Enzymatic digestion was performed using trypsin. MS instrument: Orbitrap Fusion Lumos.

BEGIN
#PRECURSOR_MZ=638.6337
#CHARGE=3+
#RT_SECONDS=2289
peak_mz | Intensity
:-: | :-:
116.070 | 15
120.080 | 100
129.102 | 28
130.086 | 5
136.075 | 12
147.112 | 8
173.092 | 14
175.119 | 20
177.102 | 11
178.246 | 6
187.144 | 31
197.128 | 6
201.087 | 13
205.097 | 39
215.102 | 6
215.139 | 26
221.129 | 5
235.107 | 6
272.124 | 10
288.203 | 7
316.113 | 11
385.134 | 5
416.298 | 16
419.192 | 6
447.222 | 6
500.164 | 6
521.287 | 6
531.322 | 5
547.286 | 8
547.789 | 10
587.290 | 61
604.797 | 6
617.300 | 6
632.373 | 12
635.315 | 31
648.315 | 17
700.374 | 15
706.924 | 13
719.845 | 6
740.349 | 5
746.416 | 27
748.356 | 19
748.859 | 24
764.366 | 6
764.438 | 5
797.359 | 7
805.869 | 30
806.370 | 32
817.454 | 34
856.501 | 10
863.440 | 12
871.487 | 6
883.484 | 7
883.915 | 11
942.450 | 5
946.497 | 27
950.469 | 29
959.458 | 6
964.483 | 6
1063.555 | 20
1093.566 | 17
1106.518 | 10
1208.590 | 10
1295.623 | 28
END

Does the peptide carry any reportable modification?
Yes. Modification(s): methylation on E6.

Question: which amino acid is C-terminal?
Arginine (R).

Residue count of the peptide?
Residue count: 17.

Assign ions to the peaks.
y1 (175.119), y2 (288.203), y3 (416.298), y4 (531.322), y5 (632.373), y6 (746.416), y7 (817.454), y8 (946.497), y9 (1093.566), y9^2 (547.286), y10 (1208.590), y10^2 (604.797), y11 (1295.623), y11^2 (648.315), y12^2 (719.845), y13^2 (748.356), y14^2 (805.869), y16^2 (883.915), b2 (205.097), b4 (419.192), y14-17^2 (797.359), a2 (177.102), GE[Methyl]-28 internal (173.092), GE[Methyl] internal (201.087), VD internal (215.102), GVD internal (272.124), DGE[Methyl] internal (316.113), imm(F) (120.080), y9^2 iso1 (547.789), y13^2 iso1 (748.859), y14^2 iso1 (806.370)

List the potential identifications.
FGVDGE[Methyl]SDFEANTDKLR - 0.90

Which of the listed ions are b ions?
b2 and b4.

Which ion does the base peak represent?
At m/z 120.080: imm(F), corresponding to the immonium ion of phenylalanine.

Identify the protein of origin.
DNA gyrase subunit B (gyrB, A0A1P8JI35), residues 491 to 507.